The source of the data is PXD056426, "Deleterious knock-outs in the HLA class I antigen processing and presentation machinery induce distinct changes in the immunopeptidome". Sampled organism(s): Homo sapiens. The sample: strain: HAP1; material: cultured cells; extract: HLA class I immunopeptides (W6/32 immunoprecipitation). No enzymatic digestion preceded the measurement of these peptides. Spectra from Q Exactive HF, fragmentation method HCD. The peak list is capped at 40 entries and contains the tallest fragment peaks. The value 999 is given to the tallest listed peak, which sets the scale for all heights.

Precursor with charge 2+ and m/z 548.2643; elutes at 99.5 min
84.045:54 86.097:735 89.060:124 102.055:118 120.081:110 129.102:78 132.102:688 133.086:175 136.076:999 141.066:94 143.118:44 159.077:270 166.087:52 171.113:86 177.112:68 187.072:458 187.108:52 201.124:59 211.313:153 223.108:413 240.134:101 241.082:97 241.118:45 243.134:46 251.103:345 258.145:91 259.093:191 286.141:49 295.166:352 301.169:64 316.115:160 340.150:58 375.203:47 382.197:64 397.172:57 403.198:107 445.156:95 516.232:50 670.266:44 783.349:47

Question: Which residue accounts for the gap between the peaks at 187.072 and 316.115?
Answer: Spacing 129.043 -> glutamate (E), residue mass 129.043.

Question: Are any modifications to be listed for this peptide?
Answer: Nope.

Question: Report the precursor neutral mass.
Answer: 1094.514 Da. Working: subtract the proton mass 1.00728 from the m/z, then multiply by 2.

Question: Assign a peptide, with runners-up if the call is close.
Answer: GEEEVGLSYL (high, 99%)

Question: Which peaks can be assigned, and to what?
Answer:
84.05 → E-H2O immonium
86.10 → L/I immonium
102.06 → E immonium
132.10 → y1
136.08 → Y immonium
143.12 → internal-GL-CO
159.08 → a2
171.11 → internal-GL
187.07 → b2
201.12 → internal-LS
223.11 → internal-SY-CO
240.13 → internal-GLS-H2O
241.08 → internal-EE-H2O
251.10 → internal-SY
258.15 → internal-GLS
259.09 → internal-EE
286.14 → internal-EVG
295.17 → y2
316.12 → b3
382.20 → y3
445.16 → b4
783.35 → b8-H2O

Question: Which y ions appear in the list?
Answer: y1, y2 and y3.

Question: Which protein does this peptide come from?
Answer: Acidic leucine-rich nuclear phosphoprotein 32 family member E (ANP32E, Q9BTT0), residues 212 to 221.

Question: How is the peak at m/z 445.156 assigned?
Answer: At m/z 445.156: b4, corresponding to the first 4 residues (GEEE), charge 1+.